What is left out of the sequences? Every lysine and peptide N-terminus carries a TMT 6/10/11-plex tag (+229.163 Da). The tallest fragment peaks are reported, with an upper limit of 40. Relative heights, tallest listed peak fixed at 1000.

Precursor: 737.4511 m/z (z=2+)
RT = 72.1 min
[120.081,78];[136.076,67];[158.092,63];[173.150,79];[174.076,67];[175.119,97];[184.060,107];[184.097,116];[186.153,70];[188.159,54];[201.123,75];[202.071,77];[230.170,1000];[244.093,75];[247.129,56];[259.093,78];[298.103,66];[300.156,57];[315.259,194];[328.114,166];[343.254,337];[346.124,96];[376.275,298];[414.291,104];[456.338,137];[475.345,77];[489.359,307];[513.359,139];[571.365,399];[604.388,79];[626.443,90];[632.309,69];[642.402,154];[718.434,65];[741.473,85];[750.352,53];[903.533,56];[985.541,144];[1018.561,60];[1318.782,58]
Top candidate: LLDAVEDLK, probability 0.99
Molecular formula: C61[13C]8H118N12[15N]2O20
Theoretical neutral mass: 1472.8856 Da
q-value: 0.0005
Observed mass: 1472.888 Da
Order not fixed by the main ion series: none
Assigned peaks: y1 +K (376.275) | y2 +L (489.359) | y3 +D (604.388) | y6 +AVE (903.533) | y7 +D (1018.561) | b1 +L (343.254) | b2 +L (456.338) | b3 +D (571.365) | b4 +A (642.402) | b5 +V (741.473) | b7 +ED (985.541) | a1 (315.259) | int(LDA) (300.156) | intact tag (230.170)

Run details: Source organism: Lathyrus oleraceus subsp. oleraceus. Sample details: material: seed protein isolate. Digestion protease: trypsin. Fragmentation was carried out by HCD, with Q Exactive as the instrument.